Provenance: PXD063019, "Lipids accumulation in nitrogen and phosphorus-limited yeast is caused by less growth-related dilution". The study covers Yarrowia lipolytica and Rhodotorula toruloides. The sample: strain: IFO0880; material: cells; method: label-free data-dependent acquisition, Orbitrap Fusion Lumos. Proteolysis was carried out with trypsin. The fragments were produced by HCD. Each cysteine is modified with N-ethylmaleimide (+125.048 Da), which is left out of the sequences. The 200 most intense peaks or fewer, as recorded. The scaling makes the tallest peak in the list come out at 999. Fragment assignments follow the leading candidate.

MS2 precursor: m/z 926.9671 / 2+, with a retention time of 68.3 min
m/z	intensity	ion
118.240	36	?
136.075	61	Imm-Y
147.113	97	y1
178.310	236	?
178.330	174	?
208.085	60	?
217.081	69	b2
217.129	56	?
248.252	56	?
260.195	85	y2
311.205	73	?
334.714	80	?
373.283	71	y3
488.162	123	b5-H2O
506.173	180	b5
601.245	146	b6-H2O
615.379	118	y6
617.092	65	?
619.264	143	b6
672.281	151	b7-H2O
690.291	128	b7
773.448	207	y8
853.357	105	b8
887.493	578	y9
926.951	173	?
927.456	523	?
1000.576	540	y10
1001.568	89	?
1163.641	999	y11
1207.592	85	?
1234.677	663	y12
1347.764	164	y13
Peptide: TDSSDLAYINSAGNAIIK
Probability correct: 99%
Not ruled out: -
Modified residues: none | Molecular formula: C79H129N21O30 | Monoisotopic mass: 1851.9214 Da | Precursor mass error: -1.0 ppm | Share of listed intensity explained: 73% | Order not shown by the fragments: T1-D2, S3-D5, S11-A12, G13-A15